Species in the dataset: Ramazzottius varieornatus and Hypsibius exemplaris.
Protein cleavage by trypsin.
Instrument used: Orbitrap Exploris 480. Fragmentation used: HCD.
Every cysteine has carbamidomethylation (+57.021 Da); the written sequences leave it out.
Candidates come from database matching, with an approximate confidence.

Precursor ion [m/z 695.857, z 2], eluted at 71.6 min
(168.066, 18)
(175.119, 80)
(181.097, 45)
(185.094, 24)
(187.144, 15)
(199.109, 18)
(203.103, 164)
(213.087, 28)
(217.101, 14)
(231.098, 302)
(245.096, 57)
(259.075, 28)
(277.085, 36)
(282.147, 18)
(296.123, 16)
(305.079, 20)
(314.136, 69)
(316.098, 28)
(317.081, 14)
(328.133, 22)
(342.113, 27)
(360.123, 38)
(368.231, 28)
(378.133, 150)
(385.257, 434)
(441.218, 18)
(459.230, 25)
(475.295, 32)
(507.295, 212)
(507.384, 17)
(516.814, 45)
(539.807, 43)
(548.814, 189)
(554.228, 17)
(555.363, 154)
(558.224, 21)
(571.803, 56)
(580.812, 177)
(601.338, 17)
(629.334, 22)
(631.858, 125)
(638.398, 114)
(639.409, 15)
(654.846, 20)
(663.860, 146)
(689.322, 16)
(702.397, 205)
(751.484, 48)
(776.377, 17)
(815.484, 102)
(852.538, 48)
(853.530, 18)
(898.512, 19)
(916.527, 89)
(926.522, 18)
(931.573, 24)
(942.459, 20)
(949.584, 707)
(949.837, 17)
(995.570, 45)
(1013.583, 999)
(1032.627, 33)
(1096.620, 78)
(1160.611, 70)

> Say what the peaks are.
  175.119 y1+ +R
  385.257 y3+ +PI
  555.363 y5+ +GI
  702.397 y6+ +M[Oxidation]
  815.484 y7+ +I
  916.527 y8+ +T
  1013.583 y9+ +P
  507.295 y9++
  1160.611 y10+ +M[Oxidation]
  580.812 y10++
  231.098 b2+ +TE
  378.133 b3+ +M[Oxidation]
  689.322 b6+ +PTI
  368.231 y3-NH3+
  638.398 y6-CH4SO+
  751.484 y7-CH4SO+
  898.512 y8-H2O+
  949.584 y9-CH4SO+
  995.570 y9-H2O+
  475.295 y9-CH4SO++
  1096.620 y10-CH4SO+
  548.814 y10-CH4SO++
  571.803 y10-H2O++
  213.087 b2-H2O+
  314.136 b3-CH4SO+
  360.123 b3-H2O+
  558.224 b5-H2O+
  942.459 b9-CH4SO+
  203.103 a2+
  663.860 prec-CH4SO++
  181.097 int. PT-H2O
  199.109 int. PT
  217.101 int. M[Oxidation]P-CO
  245.096 int. M[Oxidation]P
  259.075 int. EM[Oxidation]-H2O
  277.085 int. EM[Oxidation]
  459.230 int. M[Oxidation]PTI
  629.334 int. PTIM[Oxidation]GI

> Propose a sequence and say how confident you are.
TEM[Oxidation]PTIM[Oxidation]GIPIR, 99%

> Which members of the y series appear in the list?
y1, y3, y5, y6, y7, y8, y9 and y10.